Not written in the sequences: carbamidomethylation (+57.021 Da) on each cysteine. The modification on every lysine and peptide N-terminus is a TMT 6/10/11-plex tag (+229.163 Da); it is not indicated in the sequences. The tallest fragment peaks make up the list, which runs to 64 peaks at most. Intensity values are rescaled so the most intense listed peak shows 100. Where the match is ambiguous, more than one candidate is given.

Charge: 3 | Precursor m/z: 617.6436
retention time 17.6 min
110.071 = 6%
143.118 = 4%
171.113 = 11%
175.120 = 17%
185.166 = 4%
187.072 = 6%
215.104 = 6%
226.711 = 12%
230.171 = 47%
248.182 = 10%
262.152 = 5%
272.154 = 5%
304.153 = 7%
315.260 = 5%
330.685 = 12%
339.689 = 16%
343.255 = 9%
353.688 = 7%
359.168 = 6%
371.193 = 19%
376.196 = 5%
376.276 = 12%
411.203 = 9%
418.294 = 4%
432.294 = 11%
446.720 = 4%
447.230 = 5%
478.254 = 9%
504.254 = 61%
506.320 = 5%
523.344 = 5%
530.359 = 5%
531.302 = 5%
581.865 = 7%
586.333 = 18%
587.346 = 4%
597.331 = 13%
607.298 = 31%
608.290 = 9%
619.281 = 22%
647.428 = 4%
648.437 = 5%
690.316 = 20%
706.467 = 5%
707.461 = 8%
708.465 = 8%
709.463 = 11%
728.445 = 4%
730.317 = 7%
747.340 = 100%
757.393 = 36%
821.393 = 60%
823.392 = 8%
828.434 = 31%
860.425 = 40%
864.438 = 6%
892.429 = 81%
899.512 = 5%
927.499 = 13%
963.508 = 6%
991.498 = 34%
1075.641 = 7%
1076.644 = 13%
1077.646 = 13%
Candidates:
* TM(ox)EVDAVIGADGANSR 90%
Modified residues: oxidation on M2
Molecular formula: C72[13C]4H128N21[15N]O29S
Calculated monoisotopic mass: 1849.9043 Da
Error: +2.5 ppm
Taxon: Arabidopsis thaliana
Measured neutral mass: 1849.909 Da
Residues the ladder does not order: T1-M2, V4-D5
Fragment matches:
110.071 = 6% [none]
143.118 = 4% [AV-28 internal]
171.113 = 11% [AV internal]
175.120 = 17% [y1]
185.166 = 4% [none]
187.072 = 6% [DA internal]
215.104 = 6% [VD internal]
226.711 = 12% [none]
230.171 = 47% [tag ion]
248.182 = 10% [none]
262.152 = 5% [y2]
272.154 = 5% [none]
304.153 = 7% [none]
315.260 = 5% [none]
330.685 = 12% [none]
339.689 = 16% [none]
343.255 = 9% [none]
353.688 = 7% [none]
359.168 = 6% [y3-17]
371.193 = 19% [none]
376.196 = 5% [y3]
376.276 = 12% [none]
411.203 = 9% [none]
418.294 = 4% [none]
432.294 = 11% [none]
446.720 = 4% [none]
447.230 = 5% [y4]
478.254 = 9% [b2]
504.254 = 61% [y5]
506.320 = 5% [none]
523.344 = 5% [none]
530.359 = 5% [none]
531.302 = 5% [none]
581.865 = 7% [none]
586.333 = 18% [none]
587.346 = 4% [none]
597.331 = 13% [none]
607.298 = 31% [b3]
608.290 = 9% [none]
619.281 = 22% [y6]
647.428 = 4% [none]
648.437 = 5% [none]
690.316 = 20% [y7]
706.467 = 5% [none]
707.461 = 8% [none]
708.465 = 8% [none]
709.463 = 11% [none]
728.445 = 4% [none]
730.317 = 7% [y8-17]
747.340 = 100% [y8]
757.393 = 36% [b5-64]
821.393 = 60% [b5]
823.392 = 8% [none]
828.434 = 31% [b6-64]
860.425 = 40% [y9]
864.438 = 6% [a6]
892.429 = 81% [b6]
899.512 = 5% [none]
927.499 = 13% [b7-64]
963.508 = 6% [a7]
991.498 = 34% [b7]
1075.641 = 7% [none]
1076.644 = 13% [none]
1077.646 = 13% [none]

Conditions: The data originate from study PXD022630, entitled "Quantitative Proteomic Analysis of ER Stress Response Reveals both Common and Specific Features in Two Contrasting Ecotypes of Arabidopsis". Sample source (organism): Arabidopsis thaliana. Recorded for this sample: material: whole seedlings. The protein sample was treated with trypsin for digestion. The mass spectrometer used was Q Exactive, with HCD as the fragmentation method.